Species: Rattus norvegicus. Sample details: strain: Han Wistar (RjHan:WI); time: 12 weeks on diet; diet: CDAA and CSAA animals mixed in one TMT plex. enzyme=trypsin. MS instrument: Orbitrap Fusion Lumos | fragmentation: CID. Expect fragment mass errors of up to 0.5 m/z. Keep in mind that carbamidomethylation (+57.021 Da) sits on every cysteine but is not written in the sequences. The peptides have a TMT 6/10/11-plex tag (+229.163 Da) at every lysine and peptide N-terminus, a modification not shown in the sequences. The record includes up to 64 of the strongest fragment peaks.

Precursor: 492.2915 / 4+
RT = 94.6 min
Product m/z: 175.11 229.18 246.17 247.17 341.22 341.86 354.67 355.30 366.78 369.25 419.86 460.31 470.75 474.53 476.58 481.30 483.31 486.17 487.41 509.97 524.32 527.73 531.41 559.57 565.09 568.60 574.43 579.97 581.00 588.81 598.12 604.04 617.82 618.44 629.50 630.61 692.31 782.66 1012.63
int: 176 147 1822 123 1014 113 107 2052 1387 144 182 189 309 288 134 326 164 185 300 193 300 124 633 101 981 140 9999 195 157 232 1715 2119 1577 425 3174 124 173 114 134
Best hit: RPPEPLVTDKEAR
Posterior probability: 0.99
Chemical formula: C81[13C]8H150N22[15N]2O25
Theoretical neutral mass: 1965.1413 Da
Precursor mass error: -2.2 ppm
Matched intensity: 72%
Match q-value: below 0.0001
Stretches of unproven order: R1-E4, P5-L6, T8-D9
Fragment matches: 574.43: b11(3+) | 629.50: y9(2+) | 355.30: b4(2+) | 246.17: y2 | 598.12: b12(3+) | 617.82: b9(2+) | 366.78: y4(2+) | 531.41: b10(3+) | 524.32: y7(2+) | 474.53: y6(2+)